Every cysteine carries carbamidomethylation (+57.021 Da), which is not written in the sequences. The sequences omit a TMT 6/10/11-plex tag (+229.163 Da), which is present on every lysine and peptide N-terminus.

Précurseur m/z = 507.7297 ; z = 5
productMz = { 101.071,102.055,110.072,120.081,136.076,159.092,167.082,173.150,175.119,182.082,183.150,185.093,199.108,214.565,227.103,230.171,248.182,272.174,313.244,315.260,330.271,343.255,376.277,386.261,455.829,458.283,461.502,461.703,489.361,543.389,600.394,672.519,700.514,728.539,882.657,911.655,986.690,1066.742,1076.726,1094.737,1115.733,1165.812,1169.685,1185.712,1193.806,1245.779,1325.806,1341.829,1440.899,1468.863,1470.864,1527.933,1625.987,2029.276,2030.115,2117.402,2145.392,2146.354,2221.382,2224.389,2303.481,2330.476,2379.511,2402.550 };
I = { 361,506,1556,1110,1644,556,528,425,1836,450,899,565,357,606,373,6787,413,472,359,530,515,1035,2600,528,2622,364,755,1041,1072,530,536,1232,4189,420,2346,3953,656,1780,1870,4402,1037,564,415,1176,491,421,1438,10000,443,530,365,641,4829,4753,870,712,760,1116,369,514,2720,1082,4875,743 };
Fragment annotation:
175.119 → y1 +R
272.174 → y2 +P
986.690 → y4 +KK
1115.733 → y5 +E
1341.829 → y7 +PE
1440.899 → y8 +V
1527.933 → y9 +S
343.255 → b1 +L
700.514 → b2 +K
455.829 → b4(2+) +PL
1094.737 → b6 +PS
1193.806 → b7 +V
1076.726 → b6-18
315.260 → a1
672.519 → a2
1066.742 → a6
1165.812 → a7
102.055 → imm E
230.171 → cleaved tag
Peptide call: LKPLPSVPEEKKPR 99%
Modifications: only the fixed ones; Chemical formula: C106[13C]16H208N24[15N]4O28; Theoretical neutral mass: 2533.6131 Da; Precursor mass error: -0.4 ppm; Cleavages seen: 10 of 13; Source protein: Serine/threonine-protein kinase PAK 2 (PAK2, Q13177); Peptide ends: one end was not made by the enzyme; Residues the ladder does not order: P3-L4, P8-E9

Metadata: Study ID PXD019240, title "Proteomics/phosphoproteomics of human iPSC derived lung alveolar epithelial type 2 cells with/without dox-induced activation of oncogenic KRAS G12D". The sample was taken from Homo sapiens. Cleavage enzyme: trypsin. MS/MS acquired on Q Exactive HF-X. Where isotope peaks gave a fragment's charge, it was converted to its singly charged m/z.